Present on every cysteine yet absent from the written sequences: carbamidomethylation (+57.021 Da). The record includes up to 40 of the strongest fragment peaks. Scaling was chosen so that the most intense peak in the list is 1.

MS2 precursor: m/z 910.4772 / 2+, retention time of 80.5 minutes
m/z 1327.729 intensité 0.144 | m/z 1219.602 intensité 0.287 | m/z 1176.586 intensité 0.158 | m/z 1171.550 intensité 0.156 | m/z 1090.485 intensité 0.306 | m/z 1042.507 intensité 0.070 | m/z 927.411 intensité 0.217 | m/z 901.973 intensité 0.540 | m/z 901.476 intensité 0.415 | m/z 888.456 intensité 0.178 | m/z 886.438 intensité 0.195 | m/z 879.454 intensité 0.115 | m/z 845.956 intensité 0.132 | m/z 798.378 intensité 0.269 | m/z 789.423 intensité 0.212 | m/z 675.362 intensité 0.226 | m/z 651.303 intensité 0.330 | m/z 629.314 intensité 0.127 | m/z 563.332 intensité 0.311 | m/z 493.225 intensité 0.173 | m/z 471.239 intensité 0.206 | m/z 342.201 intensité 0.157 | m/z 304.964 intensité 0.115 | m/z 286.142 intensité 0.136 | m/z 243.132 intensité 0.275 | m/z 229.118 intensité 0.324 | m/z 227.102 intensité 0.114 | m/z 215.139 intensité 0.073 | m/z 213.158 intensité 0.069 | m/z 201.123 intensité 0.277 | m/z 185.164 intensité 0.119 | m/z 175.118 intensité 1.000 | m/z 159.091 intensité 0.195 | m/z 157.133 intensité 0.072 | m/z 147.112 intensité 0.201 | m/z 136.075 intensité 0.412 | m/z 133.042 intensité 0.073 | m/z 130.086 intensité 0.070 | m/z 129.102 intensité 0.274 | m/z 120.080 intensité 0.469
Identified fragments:
* 175.118 = y(1)+ +R
* 563.332 = y(4)+ +LFQ
* 789.423 = y(6)+ +PE
* 1327.729 = y(11)+
* 845.956 = y(14)++ +VIE[+21.9819]
* 229.118 = b(2)+ +EV
* 342.201 = b(3)+ +I
* 493.225 = b(4)+ +E[+21.9819]
* 886.438 = y(7)-NH3+
* 201.123 = a(2)+
* 901.476 = parent-H2O++
* 901.973 = parent-NH3++
* 185.164 = int. VI-CO
* 213.158 = int. VI
* 215.139 = int. LT
* 227.102 = int. PE
* 243.132 = int. EL
* 120.080 = Imm-F
Possible sequences:
- EVIELPLTNPELFQR + a sodium ion in place of a proton (+21.982 Da) (site open) - strong
Source protein: 26S proteasome regulatory subunit 10B (Psmc6, P62334)
Protein positions: 147-161

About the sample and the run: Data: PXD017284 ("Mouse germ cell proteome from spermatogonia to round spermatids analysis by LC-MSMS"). This sample is of Mus musculus origin. Proteomic profiling of mouse male germ cells isolated at nine sub-stages of spermatogenesis, from spermatogonia through meiosis to round spermatids. Each sample's peptides were split into five high-pH fractions and each fraction was analysed three times. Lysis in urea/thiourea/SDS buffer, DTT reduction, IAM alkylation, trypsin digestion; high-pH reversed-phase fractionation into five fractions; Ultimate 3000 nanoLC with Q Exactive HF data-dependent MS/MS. Conditions of this sample: material: male germ cells; fraction: fraction 2. The peptides result from digestion with trypsin. Mass spectrometer Q Exactive HF, fragmentation HCD.